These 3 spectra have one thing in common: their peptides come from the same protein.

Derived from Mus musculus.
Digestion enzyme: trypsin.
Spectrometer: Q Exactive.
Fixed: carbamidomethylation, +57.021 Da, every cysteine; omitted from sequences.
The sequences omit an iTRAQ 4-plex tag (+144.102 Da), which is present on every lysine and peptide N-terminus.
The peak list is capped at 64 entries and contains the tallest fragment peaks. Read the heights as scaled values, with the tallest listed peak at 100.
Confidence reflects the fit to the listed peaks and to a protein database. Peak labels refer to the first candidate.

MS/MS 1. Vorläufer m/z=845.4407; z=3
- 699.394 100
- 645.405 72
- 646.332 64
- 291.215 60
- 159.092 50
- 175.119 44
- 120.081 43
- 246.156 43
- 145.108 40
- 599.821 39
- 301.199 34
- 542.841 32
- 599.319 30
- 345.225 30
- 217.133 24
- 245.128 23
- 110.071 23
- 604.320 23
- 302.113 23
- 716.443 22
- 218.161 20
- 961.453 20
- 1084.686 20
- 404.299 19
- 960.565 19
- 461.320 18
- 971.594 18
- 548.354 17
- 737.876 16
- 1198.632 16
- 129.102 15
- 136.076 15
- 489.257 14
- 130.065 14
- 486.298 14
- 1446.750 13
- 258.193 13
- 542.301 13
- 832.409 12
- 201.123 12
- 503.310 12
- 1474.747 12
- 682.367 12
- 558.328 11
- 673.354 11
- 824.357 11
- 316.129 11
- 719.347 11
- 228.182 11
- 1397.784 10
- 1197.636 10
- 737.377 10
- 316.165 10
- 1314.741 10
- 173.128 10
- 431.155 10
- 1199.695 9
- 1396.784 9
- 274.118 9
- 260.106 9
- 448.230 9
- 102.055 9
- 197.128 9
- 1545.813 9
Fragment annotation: 175.119 -> y1 +R; 489.257 -> y3 +WQ; 699.394 -> y5 +PI; 971.594 -> y6 +K; 486.298 -> y6^2; 542.841 -> y7^2 +I; 1199.695 -> y8 +D; 246.156 -> b1 +T; 345.225 -> b2 +V; 646.332 -> b4 +WD; 832.409 -> b5 +W; 961.453 -> b6 +E; 682.367 -> y5-NH3; 1396.784 -> y10-CH4SO; 218.161 -> a1; 503.310 -> a3; 431.155 -> DWE internal; 102.055 -> imm(E); 159.092 -> imm(W); 145.108 -> tag ion; 1397.784 -> y10-CH4SO M+1
Suggested sequence: TVWDWELM(+15.99)NDIKPIWQR (99%)

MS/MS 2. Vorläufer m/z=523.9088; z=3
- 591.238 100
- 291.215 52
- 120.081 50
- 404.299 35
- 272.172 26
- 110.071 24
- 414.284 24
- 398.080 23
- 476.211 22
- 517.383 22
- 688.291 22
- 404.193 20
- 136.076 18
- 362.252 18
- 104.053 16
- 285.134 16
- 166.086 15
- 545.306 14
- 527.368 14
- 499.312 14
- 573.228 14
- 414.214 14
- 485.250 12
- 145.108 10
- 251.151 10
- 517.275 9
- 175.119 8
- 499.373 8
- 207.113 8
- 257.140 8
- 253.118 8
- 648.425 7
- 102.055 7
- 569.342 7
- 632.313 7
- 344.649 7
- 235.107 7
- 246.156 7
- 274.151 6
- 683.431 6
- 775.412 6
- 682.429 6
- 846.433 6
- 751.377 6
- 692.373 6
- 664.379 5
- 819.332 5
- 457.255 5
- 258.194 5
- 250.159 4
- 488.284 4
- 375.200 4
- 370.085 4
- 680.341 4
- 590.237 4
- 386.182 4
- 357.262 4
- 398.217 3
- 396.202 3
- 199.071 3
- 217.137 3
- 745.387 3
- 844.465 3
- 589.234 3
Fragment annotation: 404.193 -> y3 +HFT; 517.275 -> y4 +I; 680.341 -> y5 +Y; 751.377 -> y6 +A; 274.151 -> b1 +E; 476.211 -> b3 +SD; 591.238 -> b4 +D; 688.291 -> b5 +P; 819.332 -> b6 +M; 102.055 -> y1-H2O; 386.182 -> y3-H2O; 573.228 -> b4-H2O; 246.156 -> a1; 207.113 -> AY-CO internal; 235.107 -> AY internal; 251.151 -> IH internal; 257.140 -> HF-CO internal; 285.134 -> HF internal; 398.217 -> IHF internal; 414.214 -> YIH internal; 485.250 -> AYIH internal; 104.053 -> imm(M); 110.071 -> imm(H); 120.081 -> imm(F); 136.076 -> imm(Y); 145.108 -> tag ion
Suggested sequence: ESDDPMAYIHFT (90%)

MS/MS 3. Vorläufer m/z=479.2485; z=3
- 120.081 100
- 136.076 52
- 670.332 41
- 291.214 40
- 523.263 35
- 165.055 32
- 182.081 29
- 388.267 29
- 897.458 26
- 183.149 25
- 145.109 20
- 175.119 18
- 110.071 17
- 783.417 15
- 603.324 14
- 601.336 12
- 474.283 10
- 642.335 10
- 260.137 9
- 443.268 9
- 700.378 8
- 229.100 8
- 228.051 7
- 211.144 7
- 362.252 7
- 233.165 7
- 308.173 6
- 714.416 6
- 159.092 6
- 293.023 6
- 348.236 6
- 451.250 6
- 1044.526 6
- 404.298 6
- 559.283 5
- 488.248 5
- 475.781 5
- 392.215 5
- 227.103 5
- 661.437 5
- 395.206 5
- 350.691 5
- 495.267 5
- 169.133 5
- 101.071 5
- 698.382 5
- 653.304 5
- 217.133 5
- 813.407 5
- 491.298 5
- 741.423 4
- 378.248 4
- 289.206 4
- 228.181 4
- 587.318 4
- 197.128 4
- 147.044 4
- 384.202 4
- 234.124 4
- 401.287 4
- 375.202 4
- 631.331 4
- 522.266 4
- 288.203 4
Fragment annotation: 182.081 -> y1 +Y; 392.215 -> y3 +PI; 308.173 -> b1 +Y; 395.206 -> b2 +S; 523.263 -> b3 +Q; 670.332 -> b4 +F; 783.417 -> b5 +I; 897.458 -> b6 +N; 1044.526 -> b7 +F; 653.304 -> b4-NH3; 495.267 -> a3; 642.335 -> a4; 183.149 -> PI-CO internal; 211.144 -> PI internal; 375.202 -> FIN internal; 101.071 -> imm(Q); 120.081 -> imm(F); 136.076 -> imm(Y); 145.109 -> tag ion
Suggested sequence: YSQFINFPIY (99%)

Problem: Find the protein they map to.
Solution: Endoplasmin (Hsp90b1, P08113).

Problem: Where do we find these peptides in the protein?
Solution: YSQFINFPIY (271-280), TVWDWELMNDIKPIWQR (329-345), ESDDPMAYIHFT (365-376).

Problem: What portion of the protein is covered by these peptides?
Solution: 39 of 802 residues covered (5%).